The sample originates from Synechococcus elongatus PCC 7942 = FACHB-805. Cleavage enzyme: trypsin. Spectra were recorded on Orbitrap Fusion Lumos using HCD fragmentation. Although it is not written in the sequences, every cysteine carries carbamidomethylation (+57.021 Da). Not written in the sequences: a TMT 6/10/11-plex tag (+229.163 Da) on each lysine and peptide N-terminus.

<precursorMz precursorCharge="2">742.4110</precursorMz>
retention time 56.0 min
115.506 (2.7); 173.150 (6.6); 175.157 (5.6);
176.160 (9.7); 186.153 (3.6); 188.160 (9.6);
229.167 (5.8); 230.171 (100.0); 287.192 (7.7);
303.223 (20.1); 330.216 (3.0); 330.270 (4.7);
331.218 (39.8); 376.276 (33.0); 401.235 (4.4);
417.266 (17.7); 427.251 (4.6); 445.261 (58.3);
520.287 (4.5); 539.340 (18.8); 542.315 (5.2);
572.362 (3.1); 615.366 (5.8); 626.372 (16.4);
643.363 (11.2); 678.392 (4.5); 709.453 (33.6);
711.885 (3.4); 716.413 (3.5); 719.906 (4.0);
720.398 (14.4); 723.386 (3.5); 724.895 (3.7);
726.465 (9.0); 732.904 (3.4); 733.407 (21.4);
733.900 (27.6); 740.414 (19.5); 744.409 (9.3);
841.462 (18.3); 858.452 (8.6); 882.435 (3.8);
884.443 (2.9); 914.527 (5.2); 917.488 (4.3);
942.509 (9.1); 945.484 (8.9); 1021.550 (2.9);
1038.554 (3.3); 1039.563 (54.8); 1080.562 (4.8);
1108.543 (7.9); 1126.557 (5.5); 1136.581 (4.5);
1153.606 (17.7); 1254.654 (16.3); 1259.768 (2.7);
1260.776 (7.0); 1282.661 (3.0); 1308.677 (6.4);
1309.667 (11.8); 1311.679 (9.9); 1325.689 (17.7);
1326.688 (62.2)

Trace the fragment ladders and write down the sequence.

Precursor neutral mass is 1482.807 Da (m/z 742.4110, charge state 2+).

The y-ion series, read from the C-terminus, with a start of 19.018 (water plus a proton):
y1 376.276: +357.258 = K(+229.16)
y2 539.340: +163.064 = Y
y3 626.372: +87.032 = S
y4 740.414: +114.042 = N
y5 841.462: +101.048 = T
y6 942.509: +101.047 = T
y7 1039.563: +97.054 = P
y8 1153.606: +114.043 = N
Last y ion to MH+: 330.21 = T with the terminal +229.16

Stepping through the b ions from the N-terminus, beginning from a proton (1.007):
b1 331.218: +330.211 = T with the terminal +229.16
b2 445.261: +114.043 = N
b3 542.315: +97.054 = P
b4 643.363: +101.048 = T
b5 744.409: +101.046 = T
b6 858.452: +114.043 = N
b7 945.484: +87.032 = S
b8 1108.543: +163.059 = Y
Gap between the last b ion and the whole peptide (MH+, less water): 357.26 = K(+229.16)

Peptide match TNPTTNSYK; calc. mass 1482.808 Da.

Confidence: 99%
Assigned peaks: 230.171 (tag ion), 445.261 (b2), 1039.563 (y7), 331.218 (b1), 376.276 (y1), 733.900 (p-NH3²⁺), 733.407 (p-H2O²⁺), 303.223 (a1), 740.414 (y4), 539.340 (y2), 841.462 (y5), 1153.606 (y8), 417.266 (a2), 626.372 (y3), 643.363 (b4), 744.409 (b5), 942.509 (y6), 945.484 (b7), 858.452 (b6), 1108.543 (b8), 615.366 (a4), 542.315 (b3), 1080.562 (a8), 427.251 (b2-H2O), 1136.581 (y8-NH3), 520.287 (y7²⁺), 917.488 (a7), 723.386 (y4-NH3), 716.413 (a5), 1021.550 (y7-H2O)